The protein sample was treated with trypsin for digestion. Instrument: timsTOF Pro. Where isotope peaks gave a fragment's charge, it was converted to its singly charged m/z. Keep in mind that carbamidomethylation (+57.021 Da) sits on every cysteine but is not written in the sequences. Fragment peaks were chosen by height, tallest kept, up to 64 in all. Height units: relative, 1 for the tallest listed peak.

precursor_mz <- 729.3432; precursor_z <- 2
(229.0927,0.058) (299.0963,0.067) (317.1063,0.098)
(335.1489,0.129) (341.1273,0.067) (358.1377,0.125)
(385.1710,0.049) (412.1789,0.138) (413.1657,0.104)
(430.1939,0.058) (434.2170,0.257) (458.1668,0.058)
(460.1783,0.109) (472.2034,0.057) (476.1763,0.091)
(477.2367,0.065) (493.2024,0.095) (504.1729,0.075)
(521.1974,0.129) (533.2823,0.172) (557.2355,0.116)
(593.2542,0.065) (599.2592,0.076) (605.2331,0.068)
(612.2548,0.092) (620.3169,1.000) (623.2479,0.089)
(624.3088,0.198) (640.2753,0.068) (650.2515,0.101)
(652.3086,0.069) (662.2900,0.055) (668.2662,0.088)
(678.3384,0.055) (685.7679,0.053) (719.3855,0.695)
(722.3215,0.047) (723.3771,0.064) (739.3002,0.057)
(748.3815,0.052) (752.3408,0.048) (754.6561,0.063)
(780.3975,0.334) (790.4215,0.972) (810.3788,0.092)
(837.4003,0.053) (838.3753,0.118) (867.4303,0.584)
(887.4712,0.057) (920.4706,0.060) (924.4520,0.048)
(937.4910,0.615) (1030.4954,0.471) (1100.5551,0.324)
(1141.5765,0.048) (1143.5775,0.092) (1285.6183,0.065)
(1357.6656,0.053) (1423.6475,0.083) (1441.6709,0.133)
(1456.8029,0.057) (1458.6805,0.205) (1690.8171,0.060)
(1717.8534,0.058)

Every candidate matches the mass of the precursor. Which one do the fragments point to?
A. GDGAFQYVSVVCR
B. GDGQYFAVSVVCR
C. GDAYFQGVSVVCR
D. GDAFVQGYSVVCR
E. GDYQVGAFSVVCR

Answer B: GDGQYFAVSVVCR. b and y ions matched to peaks: 8 for A, 13 for B, 8 for C, 6 for D and 6 for E.

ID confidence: 99%
Fragment matches:
y2: 335.1489
y3: 434.2170
y4: 533.2823
y5: 620.3169
y6: 719.3855
y7: 790.4215
y8: 937.4910
y9: 1100.5551
b4: 358.1377
b5: 521.1974
b6: 668.2662
b7: 739.3002
b8: 838.3753
y8-NH3: 920.4706
b5-NH3: 504.1729
b6-H2O: 650.2515
a5: 493.2024
a6: 640.2753
a8: 810.3788